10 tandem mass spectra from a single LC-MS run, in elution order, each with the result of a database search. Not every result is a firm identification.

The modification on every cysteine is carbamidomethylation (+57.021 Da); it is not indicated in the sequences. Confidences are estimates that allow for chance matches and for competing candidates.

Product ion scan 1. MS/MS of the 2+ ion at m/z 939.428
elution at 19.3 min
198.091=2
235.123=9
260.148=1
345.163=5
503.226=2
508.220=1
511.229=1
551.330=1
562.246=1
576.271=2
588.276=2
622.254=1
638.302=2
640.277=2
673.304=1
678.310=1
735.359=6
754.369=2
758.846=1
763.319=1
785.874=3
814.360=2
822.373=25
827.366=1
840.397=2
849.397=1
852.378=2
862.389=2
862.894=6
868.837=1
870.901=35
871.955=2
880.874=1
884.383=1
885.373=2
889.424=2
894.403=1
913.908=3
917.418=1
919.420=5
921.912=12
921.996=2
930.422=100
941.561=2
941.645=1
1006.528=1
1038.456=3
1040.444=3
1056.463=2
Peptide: HPQYNSITDSPYHYR (almost certain, 99%)
Monoisotopic mass: 1876.8493 Da | Order not fixed by the main ion series: Q3-N5, T8-D9, Y12-Y14
Annotation: b2 = 235.123 | b3-H2O = 345.163 | internal-PQYN = 503.226 | b4-H2O = 508.220 | y8-NH3(2+) = 511.229 | y9(2+) = 576.271 | y4 = 638.302 | b5 = 640.277 | y5 = 735.359 | y13(2+) = 822.373 | b7 = 840.397 | b14(2+) = 852.378 | y14-NH3(2+) = 862.389 | y14(2+) = 870.901 | y7-H2O = 919.420 | precursor-H2O(2+) = 930.422 | y8 = 1038.456 | b9 = 1056.463

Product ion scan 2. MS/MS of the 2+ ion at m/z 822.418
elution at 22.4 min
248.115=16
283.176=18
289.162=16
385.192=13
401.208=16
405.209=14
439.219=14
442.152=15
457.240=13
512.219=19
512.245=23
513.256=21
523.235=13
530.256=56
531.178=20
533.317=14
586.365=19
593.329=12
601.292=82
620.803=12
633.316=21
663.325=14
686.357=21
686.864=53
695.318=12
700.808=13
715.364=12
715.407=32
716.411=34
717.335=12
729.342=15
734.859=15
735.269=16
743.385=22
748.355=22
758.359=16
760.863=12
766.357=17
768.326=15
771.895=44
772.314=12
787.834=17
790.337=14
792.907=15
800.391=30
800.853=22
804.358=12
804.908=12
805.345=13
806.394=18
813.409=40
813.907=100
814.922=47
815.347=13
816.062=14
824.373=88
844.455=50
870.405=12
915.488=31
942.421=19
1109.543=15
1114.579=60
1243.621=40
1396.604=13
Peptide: TGNKEAQAEEALLNR (almost certain, 99%)
Monoisotopic mass: 1642.8275 Da | Order not fixed by the main ion series: A11-L13, N14-R15
Annotation: y2 = 289.162 | b4 = 401.208 | internal-KEAQ = 457.240 | b5-H2O = 512.245 | b5 = 530.256 | y5 = 586.365 | b6 = 601.292 | y12(2+) = 686.357 | y6 = 715.407 | b7 = 729.342 | y13(2+) = 743.385 | y14(2+) = 771.895 | b8 = 800.391 | precursor-H2O(2+) = 813.409 | precursor-NH3(2+) = 813.907 | y7 = 844.455 | y8 = 915.488 | y10 = 1114.579 | y11 = 1243.621

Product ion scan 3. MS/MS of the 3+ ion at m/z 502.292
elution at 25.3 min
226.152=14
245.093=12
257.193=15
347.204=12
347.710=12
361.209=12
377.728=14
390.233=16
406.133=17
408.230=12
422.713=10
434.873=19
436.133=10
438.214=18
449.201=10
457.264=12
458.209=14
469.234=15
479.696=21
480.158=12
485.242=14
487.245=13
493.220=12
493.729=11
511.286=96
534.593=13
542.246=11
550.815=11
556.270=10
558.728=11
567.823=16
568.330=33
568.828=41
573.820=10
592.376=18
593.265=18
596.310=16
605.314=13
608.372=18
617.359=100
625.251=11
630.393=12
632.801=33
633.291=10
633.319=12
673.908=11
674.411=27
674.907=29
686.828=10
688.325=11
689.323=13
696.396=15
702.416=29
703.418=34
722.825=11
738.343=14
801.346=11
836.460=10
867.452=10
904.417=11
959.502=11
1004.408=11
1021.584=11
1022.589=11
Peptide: TGIVLGKDEGFLKK (almost certain, 99%)
Monoisotopic mass: 1503.8661 Da | Order not fixed by the main ion series: G6-K7, G10-K14
Annotation: y6(2+) = 361.209 | y9(2+) = 511.286 | y10(2+) = 567.823 | y5 = 592.376 | y11(2+) = 617.359 | y12(2+) = 673.908 | y13(2+) = 702.416 | y6-H2O = 703.418 | y7 = 836.460 | y9 = 1021.584 | y9 M+1 = 1022.589

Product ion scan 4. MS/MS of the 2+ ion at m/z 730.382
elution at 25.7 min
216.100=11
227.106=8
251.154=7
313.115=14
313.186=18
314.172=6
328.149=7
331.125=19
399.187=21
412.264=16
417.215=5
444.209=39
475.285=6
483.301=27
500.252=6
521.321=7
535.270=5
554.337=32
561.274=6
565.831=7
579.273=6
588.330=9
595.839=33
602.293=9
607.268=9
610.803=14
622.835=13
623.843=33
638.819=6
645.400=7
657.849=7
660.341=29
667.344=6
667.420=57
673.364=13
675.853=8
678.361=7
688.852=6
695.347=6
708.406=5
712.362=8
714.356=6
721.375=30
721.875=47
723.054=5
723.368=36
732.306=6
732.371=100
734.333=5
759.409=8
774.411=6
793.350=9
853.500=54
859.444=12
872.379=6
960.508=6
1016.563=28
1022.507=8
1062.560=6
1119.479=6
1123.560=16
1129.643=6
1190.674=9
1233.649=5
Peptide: NTDLYWLAAHKK (almost certain, 99%)
Monoisotopic mass: 1458.7619 Da | Order not fixed by the main ion series: H10-K12
Annotation: b2 = 216.100 | b3-H2O = 313.115 | b3 = 331.125 | y3 = 412.264 | b4 = 444.209 | y4 = 483.301 | y5 = 554.337 | a5 = 579.273 | b5 = 607.268 | y10(2+) = 622.835 | y6 = 667.420 | y11(2+) = 673.364 | precursor-H2O(2+) = 721.375 | precursor-NH3(2+) = 721.875 | b6 = 793.350 | y7 = 853.500 | y8 = 1016.563 | y9 = 1129.643

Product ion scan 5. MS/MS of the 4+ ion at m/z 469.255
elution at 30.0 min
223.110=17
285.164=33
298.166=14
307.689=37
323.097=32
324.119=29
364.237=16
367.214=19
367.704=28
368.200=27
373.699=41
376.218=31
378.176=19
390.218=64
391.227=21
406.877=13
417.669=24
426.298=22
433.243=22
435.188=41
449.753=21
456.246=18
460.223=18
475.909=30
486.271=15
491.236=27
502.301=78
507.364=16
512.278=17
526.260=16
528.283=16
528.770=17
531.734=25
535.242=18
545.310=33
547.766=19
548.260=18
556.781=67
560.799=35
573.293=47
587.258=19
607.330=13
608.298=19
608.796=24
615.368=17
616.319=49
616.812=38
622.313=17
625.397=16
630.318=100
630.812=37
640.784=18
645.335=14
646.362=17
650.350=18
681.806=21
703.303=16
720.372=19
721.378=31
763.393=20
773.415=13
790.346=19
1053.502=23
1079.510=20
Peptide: RRLDTHFEGFINLGAK (highly likely, 90%)
Monoisotopic mass: 1872.9959 Da | Order not fixed by the main ion series: R1-L3, D4-H6, F7-E8, N12-K16
Annotation: b6(2+) = 390.218 | b3 = 426.298 | internal-RLDT = 486.271 | y5 = 502.301 | b8(2+) = 528.283 | b9-NH3(2+) = 548.260 | b9(2+) = 556.781 | b10(2+) = 630.318

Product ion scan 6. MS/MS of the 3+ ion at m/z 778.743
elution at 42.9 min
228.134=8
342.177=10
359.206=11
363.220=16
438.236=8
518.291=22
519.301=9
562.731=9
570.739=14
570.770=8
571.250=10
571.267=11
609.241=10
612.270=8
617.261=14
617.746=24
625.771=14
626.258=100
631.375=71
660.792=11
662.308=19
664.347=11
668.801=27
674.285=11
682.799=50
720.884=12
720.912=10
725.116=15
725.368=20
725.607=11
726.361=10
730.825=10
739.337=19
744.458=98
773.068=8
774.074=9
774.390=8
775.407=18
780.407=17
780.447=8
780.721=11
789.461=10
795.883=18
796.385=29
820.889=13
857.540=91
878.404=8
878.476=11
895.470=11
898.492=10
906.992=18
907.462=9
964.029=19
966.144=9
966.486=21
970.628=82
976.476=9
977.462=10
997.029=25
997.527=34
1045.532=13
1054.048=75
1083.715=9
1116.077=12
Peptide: NINWDNHDNQILILISQGVK (almost certain, 99%)
Monoisotopic mass: 2333.2128 Da | Order not fixed by the main ion series: N1-I2, W4-N6, D8-Q10, S16-K20
Annotation: b2 = 228.134 | b3 = 342.177 | y5 = 518.291 | b10-H2O(2+) = 617.261 | b10-NH3(2+) = 617.746 | b10(2+) = 626.258 | y6 = 631.375 | b11-NH3(2+) = 674.285 | b11(2+) = 682.799 | y13(2+) = 720.912 | b12-NH3(2+) = 730.825 | b12(2+) = 739.337 | y7 = 744.458 | precursor-NH3(3+) = 773.068 | y14-H2O(2+) = 780.447 | y14(2+) = 789.461 | b13(2+) = 795.883 | b13(2+) M+1 = 796.385 | y8 = 857.540 | y16-NH3(2+) = 895.470 | y9 = 970.628 | y17(2+) = 997.029 | y17(2+) M+1 = 997.527 | y18-NH3(2+) = 1045.532 | y18(2+) = 1054.048 | y10 = 1083.715

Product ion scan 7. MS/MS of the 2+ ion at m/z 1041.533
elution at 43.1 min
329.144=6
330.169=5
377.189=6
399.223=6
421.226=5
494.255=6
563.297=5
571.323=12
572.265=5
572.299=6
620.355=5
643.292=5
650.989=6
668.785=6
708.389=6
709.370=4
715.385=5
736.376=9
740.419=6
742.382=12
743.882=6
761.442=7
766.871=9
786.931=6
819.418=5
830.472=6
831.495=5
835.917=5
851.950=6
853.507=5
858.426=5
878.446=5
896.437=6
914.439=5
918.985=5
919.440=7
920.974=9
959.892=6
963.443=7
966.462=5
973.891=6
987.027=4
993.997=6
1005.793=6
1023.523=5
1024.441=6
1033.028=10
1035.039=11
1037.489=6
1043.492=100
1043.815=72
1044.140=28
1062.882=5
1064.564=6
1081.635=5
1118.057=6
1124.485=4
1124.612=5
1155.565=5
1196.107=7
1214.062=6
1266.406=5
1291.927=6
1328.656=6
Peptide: LEGIWHSGSPMGMIINAIR (about even, 60%)
Annotation: b6 = 736.376 | y14(2+) = 742.382 | precursor-NH3(2+) = 1033.028 | y13-H2O = 1328.656

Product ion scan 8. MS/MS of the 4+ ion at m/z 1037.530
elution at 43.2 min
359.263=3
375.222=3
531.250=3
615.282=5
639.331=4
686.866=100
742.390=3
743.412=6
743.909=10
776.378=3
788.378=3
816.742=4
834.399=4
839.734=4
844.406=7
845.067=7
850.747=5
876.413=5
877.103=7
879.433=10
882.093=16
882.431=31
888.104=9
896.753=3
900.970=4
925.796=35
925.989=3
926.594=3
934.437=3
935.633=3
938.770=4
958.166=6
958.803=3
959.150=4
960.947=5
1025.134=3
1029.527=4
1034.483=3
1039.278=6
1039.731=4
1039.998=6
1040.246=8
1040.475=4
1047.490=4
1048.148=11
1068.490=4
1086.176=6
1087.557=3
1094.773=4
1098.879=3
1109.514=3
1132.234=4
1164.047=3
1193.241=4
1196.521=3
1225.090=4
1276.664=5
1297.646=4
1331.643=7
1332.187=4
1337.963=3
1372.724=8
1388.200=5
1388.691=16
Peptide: MLGFLHNDGEHLVDQNVVLDNSTIIPPCFIGENVVLK (about even, 60%)
Annotation: y3 = 359.263 | y12(2+) = 686.866 | y13(2+) = 743.412 | b24(3+) = 888.104 | b25(3+) = 925.796 | b26(3+) = 958.166 | y23-NH3(2+) = 1276.664 | b24(2+) = 1331.643 | y12 = 1372.724 | b25(2+) = 1388.200

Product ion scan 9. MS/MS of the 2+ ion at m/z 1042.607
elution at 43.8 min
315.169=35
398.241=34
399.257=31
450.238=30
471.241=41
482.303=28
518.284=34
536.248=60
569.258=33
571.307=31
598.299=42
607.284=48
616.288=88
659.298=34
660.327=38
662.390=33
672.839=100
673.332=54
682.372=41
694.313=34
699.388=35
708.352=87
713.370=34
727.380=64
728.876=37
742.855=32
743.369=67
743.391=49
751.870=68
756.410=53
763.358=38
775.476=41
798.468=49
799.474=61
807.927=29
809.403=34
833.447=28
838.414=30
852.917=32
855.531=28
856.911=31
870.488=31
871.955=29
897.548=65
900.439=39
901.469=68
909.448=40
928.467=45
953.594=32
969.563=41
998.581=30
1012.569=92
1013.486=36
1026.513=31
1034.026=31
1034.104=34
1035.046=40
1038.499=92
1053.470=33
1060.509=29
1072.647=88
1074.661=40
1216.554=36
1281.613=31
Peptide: KITIENVVDPSIIGGFILR (highly likely, 90%)
Monoisotopic mass: 2083.2041 Da | Order not fixed by the main ion series: K1-V7, P10-I12, G14-R19
Annotation: y6 = 662.390 | b6-NH3 = 682.372 | y7 = 775.476 | b7 = 798.468 | b8 = 897.548 | y18-H2O(2+) = 969.563 | b9 = 1012.569 | precursor-NH3(2+) = 1034.104 | y10 = 1072.647

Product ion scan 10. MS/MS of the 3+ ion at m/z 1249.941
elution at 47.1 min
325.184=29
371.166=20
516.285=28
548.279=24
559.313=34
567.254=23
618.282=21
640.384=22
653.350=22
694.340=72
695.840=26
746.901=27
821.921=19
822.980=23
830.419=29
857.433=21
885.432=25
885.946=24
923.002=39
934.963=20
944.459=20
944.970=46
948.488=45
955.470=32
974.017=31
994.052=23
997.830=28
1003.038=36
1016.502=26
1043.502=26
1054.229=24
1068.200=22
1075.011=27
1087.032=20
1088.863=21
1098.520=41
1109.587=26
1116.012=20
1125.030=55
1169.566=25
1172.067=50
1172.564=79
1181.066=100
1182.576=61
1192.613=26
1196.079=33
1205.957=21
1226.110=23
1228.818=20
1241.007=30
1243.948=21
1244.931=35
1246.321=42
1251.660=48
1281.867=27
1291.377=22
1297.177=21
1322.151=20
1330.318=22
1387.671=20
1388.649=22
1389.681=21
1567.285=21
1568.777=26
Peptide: GMGGIEASVTSAAGHLLSFTGSDTIPAIDFLEEYYK (about even, 60%)
Annotation: y11(2+) = 694.340 | b20(2+) = 944.459 | y19(2+) = 1098.520 | b25-H2O(2+) = 1172.067 | b25-H2O(2+) M+1 = 1172.564 | b25(2+) = 1181.066 | y11 = 1387.671

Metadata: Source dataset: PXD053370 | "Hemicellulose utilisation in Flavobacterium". Sample origin: Flavobacterium sp. F52. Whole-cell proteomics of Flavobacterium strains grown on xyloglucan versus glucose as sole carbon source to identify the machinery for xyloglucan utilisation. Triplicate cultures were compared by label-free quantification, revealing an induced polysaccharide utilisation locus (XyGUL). Conditions of this sample: strain: DSM2064 (UW101); material: whole cells; medium: minimal A medium with glucose. Digestion enzyme: trypsin. Spectra from Orbitrap Fusion.